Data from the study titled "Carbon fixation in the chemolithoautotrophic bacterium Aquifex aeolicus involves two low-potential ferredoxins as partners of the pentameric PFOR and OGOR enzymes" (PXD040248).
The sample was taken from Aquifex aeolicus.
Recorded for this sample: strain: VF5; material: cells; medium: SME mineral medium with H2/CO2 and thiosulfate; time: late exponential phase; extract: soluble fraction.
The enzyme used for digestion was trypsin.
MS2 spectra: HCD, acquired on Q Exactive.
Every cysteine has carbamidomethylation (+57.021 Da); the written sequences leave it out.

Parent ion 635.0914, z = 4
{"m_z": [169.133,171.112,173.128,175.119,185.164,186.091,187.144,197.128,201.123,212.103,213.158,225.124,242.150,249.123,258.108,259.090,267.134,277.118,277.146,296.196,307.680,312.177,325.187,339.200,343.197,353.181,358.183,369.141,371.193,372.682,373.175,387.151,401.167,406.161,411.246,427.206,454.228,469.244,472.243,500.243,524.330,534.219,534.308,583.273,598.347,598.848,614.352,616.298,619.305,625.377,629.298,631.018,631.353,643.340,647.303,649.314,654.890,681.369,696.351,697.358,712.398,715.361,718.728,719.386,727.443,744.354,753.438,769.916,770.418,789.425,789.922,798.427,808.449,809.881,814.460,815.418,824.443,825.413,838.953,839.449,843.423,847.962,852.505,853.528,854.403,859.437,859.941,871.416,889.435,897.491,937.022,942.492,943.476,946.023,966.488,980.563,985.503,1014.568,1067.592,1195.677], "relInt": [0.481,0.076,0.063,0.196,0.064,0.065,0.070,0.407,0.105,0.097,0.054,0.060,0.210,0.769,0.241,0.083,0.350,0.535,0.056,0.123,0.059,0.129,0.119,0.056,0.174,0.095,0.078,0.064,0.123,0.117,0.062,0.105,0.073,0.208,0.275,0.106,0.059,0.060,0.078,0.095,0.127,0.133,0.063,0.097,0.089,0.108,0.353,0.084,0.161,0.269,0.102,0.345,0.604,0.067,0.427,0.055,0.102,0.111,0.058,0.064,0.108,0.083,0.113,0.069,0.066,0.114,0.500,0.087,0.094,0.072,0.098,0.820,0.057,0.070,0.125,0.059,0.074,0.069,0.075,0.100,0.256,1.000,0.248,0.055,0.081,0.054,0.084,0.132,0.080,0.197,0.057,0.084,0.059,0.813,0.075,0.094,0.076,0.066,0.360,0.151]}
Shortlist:
1) FEEAGIPVVGDDIKSQVGATIVHR - firm
Mods: none; Elemental formula: C112H181N31O36; Calculated mass: 2536.3286 Da; Matched intensity: 74%; From protein: Myo-inositol-1-phosphate synthase GAPDH-like domain-containing protein (aq_1763, O67641); Residues the ladder does not order: F1-E2, A4-G5, G18-A19
Peak annotations: y16(2+) at 847.96, y15(2+) at 798.43, y18(2+) at 946.02, a2 at 249.12, y18(3+)+i at 631.35, b2 at 277.12, y7 at 753.44, internal-PV-28 at 169.13, b6 at 647.30, internal-PV at 197.13, y10 at 1067.59, y18(3+) at 631.02, y3 at 411.25, y5 at 625.38, b8 at 843.42, y8 at 852.51, internal-EAG at 258.11, internal-AGI at 242.15, b3 at 406.16, y17(2+) at 897.49, y1 at 175.12, internal-GATI at 343.20, a6 at 619.31, b5 at 534.22, y2 at 312.18, y4 at 524.33, internal-EAGI at 371.19, internal-PVV at 296.20, b7 at 744.35, y11(2+)+i at 598.85, y13(2+) at 712.40, internal-EEAG at 387.15, y12(2+) at 654.89, b6-18 at 629.30, y16-17(2+) at 839.45, y15-17(2+) at 789.92, internal-PVVGDD at 583.27, y14(2+)+i at 770.42, y9 at 980.56, y11(2+) at 598.35, y14(2+) at 769.92, b9 at 942.49, internal-EE at 259.09, internal-DDIK at 472.24, internal-GI at 171.11, y16-18(2+) at 838.95, internal-GDDI at 401.17, y15-18(2+) at 789.43, b8-18 at 825.41, internal-IV-28 at 185.16, y18-18(2+) at 937.02, internal-AGIP at 339.20, internal-IV at 213.16